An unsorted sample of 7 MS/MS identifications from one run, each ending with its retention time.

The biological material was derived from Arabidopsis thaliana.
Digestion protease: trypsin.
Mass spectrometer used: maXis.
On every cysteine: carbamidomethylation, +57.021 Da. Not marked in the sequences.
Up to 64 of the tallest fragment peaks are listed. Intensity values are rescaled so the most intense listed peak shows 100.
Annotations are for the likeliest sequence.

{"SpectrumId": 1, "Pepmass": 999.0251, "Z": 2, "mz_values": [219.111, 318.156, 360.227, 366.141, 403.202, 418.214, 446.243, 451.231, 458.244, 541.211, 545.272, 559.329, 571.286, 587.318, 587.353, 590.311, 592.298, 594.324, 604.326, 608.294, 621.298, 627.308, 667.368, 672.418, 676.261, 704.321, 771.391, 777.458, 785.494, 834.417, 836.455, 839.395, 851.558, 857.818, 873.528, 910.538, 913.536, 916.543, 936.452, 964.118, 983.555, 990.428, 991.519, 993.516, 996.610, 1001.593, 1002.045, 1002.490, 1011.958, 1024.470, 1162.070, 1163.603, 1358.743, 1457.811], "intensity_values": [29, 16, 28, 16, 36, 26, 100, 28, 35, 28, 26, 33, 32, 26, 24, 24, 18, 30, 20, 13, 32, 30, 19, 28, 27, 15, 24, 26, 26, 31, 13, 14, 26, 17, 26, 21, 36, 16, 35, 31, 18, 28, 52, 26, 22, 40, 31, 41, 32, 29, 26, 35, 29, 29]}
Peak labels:
446.24,y4
559.33,y5 +L
672.42,y6 +L
785.49,y7 +L
916.54,y8 +M
1358.74,y12
1457.81,y13 +V
219.11,b2 +AF
839.40,b8
621.30,b6-H2O
Likeliest peptide: AFGYTVEALEMLLLPMAK - confident, 99%
tR = 85.0 min

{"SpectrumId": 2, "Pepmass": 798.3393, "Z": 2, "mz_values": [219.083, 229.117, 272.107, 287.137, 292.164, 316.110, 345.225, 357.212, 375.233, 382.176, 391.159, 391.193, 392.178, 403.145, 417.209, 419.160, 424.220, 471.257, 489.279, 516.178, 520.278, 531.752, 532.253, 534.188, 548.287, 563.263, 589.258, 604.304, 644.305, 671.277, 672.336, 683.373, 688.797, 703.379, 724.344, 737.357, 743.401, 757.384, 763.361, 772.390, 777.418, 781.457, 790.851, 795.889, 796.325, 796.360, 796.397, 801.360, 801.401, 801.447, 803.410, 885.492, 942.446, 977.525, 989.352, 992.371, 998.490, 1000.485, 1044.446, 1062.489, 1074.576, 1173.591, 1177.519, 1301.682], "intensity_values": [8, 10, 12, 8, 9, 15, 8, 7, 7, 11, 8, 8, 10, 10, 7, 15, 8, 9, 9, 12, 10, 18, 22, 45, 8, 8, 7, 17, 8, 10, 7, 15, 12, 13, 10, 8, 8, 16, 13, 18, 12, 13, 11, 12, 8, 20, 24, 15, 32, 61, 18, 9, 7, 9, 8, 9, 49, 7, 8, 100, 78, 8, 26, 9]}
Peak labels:
375.23,y3 +SLR
489.28,y4 +N
604.30,y5 +D
703.38,y6 +V
1062.49,y9 +PM(ox)D
531.75,y9^2
1177.52,y10 +D
589.26,y10^2
219.08,b2 +MS
419.16,b4 +AE
534.19,b5 +D
992.37,b9
998.49,y9-CH4SO
272.11,b3-H2O
516.18,b5-H2O
403.15,int. SAED
532.25,y9^2 iso1
Likeliest peptide: MSAEDPM(ox)DVDNSLR - confident, 99%
tR = 34.2 min

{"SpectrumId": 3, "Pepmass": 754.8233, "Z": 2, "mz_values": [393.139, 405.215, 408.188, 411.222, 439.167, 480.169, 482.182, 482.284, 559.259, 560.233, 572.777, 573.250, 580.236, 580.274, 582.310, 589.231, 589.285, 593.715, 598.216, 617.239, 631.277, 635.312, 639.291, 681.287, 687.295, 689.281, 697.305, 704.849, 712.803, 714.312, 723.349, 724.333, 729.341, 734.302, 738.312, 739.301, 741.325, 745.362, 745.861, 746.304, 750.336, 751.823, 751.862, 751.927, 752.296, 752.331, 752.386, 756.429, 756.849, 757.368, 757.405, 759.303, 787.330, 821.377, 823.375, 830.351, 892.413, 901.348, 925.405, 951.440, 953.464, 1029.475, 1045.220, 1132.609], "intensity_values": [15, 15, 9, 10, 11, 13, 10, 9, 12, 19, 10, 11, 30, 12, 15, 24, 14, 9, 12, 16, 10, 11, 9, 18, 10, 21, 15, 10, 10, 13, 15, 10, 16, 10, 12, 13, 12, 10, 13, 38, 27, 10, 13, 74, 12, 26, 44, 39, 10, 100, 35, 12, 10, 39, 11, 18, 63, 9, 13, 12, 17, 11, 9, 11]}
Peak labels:
580.24,y4
750.34,y6 +AV
821.38,y7 +A
892.41,y8 +A
1029.48,y9 +H
697.31,y12^2 +YNS
393.14,b3 +DYN
480.17,b4 +S
617.24,b5 +H
759.30,b7 +AA
830.35,b8 +A
746.30,precursor-NH3^2
Likeliest peptide: DYNSHAAAVCMNR - confident, 99%
tR = 22.9 min

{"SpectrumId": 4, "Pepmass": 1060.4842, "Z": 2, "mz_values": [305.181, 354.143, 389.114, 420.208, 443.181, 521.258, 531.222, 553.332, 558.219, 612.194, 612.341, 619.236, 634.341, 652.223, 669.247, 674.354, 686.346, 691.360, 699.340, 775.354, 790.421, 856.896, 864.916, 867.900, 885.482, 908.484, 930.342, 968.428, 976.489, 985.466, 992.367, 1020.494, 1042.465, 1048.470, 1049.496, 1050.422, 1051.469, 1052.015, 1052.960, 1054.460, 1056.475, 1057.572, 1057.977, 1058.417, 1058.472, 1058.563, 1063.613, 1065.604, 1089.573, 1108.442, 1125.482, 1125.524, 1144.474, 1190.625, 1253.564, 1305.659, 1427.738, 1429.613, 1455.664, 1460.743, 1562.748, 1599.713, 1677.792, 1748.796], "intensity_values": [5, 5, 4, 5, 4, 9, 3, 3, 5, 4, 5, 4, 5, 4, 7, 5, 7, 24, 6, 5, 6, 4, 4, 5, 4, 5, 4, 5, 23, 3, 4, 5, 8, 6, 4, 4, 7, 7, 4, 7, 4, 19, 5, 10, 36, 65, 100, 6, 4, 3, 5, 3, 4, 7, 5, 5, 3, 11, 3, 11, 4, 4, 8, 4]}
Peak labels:
305.18,y3 +TGK
420.21,y4 +D
521.26,y5 +T
634.34,y6 +L
691.36,y7 +G
790.42,y8 +V
976.49,y10 +GE
1089.57,y11 +L
1190.63,y12 +T
1305.66,y13 +D
1562.75,y15 +EQ
1677.79,y16 +D
1748.80,y17 +A
443.18,b4
558.22,b5 +D
930.34,b8 +EQD
1144.47,b10 +TL
1429.61,b13 +GEV
1599.71,b15 +GL
354.14,b3-H2O
669.25,b6-H2O
1051.47,precursor-H2O^2
Likeliest peptide: ENQADEQDTLGEVGLTDTGK - confident, 99%
tR = 43.8 min

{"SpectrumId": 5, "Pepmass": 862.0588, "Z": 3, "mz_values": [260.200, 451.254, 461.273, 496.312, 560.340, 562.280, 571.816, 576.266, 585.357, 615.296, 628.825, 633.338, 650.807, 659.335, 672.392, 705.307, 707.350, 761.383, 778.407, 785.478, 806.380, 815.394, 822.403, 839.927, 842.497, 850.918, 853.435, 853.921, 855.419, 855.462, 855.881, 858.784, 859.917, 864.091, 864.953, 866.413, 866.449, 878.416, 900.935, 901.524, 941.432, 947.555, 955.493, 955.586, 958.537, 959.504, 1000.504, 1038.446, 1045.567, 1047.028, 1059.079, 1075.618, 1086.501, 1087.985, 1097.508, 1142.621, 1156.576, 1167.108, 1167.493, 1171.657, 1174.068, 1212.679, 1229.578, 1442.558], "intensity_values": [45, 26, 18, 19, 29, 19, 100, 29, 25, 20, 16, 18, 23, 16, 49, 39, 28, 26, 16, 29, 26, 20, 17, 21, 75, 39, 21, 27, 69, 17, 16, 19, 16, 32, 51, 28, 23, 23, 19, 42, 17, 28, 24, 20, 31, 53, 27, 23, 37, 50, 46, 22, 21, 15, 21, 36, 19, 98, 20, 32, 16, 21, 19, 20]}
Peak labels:
461.27,y4
560.34,y5 +V
901.52,y8 +PLM
451.25,y8^2
958.54,y9 +G
1045.57,y10 +S
1142.62,y11 +P
571.82,y11^2
1086.50,y19^2
576.27,b5
705.31,b6 +E
1038.45,b9 +SM(ox)V
1167.49,b10 +E
1442.56,b12 +CD
Likeliest peptide: DSPIYESM(ox)VECDPSGPLMVNVTK - confident, 99%
Probably co-isolated: RVGDSESVGGDGLAISELGISPEIVK/3 at m/z 862.12, with y5 585.36, y6 672.39, y7 785.48, y8 842.50, y9 955.59, y11 1171.66, b13 1229.58
tR = 57.2 min

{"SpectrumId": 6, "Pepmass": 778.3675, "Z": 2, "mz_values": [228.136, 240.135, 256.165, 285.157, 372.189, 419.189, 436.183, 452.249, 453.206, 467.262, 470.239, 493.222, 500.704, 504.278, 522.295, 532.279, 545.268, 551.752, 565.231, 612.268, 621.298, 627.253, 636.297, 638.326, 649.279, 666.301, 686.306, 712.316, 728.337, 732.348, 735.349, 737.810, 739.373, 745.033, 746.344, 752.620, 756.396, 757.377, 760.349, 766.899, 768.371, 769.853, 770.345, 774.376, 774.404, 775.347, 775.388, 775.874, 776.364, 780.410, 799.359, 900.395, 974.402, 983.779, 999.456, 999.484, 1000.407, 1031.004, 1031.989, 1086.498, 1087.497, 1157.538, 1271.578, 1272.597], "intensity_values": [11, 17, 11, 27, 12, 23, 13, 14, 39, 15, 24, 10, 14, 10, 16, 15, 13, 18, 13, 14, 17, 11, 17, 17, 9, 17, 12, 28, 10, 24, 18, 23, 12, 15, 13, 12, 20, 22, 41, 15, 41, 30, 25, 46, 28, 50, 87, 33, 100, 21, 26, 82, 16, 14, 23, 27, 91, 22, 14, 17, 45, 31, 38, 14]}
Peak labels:
712.32,y6
799.36,y7 +S
900.40,y8 +T
999.46,y9 +V
1086.50,y10 +S
1157.54,y11 +A
1271.58,y12 +N
636.30,y12^2
285.16,b3 +GNI
470.24,b5 +NA
757.38,b8 +SVT
735.35,y7-CH4SO
453.21,b5-NH3
638.33,b7-H2O
739.37,b8-H2O
769.85,precursor-NH3^2
372.19,int. NASV
Likeliest peptide: GNINASVTSSTEM(ox)TK - confident, 99%
tR = 21.9 min

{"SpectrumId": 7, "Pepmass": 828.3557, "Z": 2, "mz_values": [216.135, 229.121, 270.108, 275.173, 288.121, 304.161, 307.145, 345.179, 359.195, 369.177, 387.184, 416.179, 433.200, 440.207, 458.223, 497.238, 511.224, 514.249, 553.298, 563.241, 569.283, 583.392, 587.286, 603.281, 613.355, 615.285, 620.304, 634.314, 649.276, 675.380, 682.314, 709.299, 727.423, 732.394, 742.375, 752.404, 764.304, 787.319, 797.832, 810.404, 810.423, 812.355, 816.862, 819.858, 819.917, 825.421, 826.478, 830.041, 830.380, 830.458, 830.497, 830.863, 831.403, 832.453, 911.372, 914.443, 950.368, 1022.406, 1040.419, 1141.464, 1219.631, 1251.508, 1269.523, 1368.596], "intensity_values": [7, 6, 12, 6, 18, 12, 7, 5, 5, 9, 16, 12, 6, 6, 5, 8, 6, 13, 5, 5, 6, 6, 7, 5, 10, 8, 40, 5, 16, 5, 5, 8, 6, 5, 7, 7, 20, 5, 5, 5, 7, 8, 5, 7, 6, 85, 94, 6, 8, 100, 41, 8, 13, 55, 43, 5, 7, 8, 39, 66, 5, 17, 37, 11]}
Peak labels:
304.16,y2 +ER
433.20,y3 +E
649.28,y5 +SE
764.30,y6 +D
911.37,y7 +F
1040.42,y8 +E
1141.46,y9 +T
1269.52,y10 +Q
1368.60,y11 +V
288.12,b3 +GTE
387.18,b4 +V
416.18,y3-NH3
1022.41,y8-H2O
1251.51,y10-H2O
270.11,b3-H2O
369.18,b4-H2O
497.24,b5-H2O
359.20,a4
458.22,int. TEVQ
Likeliest peptide: GTEVQTEFDSEEER - confident, 99%
tR = 31.4 min